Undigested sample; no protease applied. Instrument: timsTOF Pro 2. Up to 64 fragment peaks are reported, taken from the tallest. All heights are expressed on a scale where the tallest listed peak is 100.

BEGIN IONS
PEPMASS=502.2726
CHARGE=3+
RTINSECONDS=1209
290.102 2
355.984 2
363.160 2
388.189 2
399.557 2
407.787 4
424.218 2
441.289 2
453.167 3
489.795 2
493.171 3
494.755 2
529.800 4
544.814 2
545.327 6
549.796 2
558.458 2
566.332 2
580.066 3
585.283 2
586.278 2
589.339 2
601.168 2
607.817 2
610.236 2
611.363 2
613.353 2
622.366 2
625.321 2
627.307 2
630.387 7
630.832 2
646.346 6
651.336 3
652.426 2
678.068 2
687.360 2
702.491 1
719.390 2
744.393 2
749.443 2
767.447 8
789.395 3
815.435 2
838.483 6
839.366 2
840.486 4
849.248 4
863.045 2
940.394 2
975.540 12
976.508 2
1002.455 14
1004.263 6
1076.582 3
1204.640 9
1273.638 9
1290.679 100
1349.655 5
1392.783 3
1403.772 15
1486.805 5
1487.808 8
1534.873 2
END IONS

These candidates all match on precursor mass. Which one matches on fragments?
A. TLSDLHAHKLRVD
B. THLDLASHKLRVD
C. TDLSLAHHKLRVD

Result: A, TLSDLHAHKLRVD. Matched b and y ions by option: 7 for A, 4 for B and 5 for C.

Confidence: high
Assigned peaks: [(630.387, "y(5)"), (767.447, "y(6)"), (838.483, "y(7)"), (975.540, "y(8)"), (544.814, "y(9)²⁺"), (1290.679, "y(11)"), (1403.772, "y(12)"), (749.443, "y(6)-H2O"), (549.796, "b(10)-H2O²⁺")]